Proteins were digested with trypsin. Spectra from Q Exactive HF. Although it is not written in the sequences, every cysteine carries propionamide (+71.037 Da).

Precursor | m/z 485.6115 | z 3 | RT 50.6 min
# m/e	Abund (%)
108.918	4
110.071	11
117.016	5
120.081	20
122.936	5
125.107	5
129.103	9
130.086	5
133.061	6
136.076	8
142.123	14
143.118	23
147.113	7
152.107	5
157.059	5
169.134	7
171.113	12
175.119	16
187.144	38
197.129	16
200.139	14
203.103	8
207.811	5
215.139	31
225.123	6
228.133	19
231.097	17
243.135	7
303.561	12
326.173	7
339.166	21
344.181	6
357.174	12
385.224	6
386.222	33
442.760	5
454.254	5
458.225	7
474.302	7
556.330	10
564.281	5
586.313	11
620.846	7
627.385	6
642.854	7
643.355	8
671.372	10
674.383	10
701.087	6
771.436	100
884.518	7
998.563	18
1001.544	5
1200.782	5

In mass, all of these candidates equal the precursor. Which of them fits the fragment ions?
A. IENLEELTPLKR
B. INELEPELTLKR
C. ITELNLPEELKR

C. Looking at matched b and y ions, we get 4 for A, 4 for B and 12 for C.

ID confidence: 99%
Matched peaks: 175.119: y1, 187.144: a2, 197.129: b2-H2O, 200.139: y3-NH3++, 203.103: internal-TE-CO, 215.139: b2, 225.123: internal-EL-H2O, 228.133: internal-LN, 231.097: internal-TE, 243.135: internal-EL, 326.173: b3-H2O, 339.166: internal-ELN-H2O, 344.181: b3, 357.174: internal-ELN, 386.222: y6++, 442.760: y7++, 458.225: internal-TELN, 556.330: y9++, 620.846: y10++, 671.372: y11++, 674.383: y5, 771.436: y6, 884.518: y7, 998.563: y8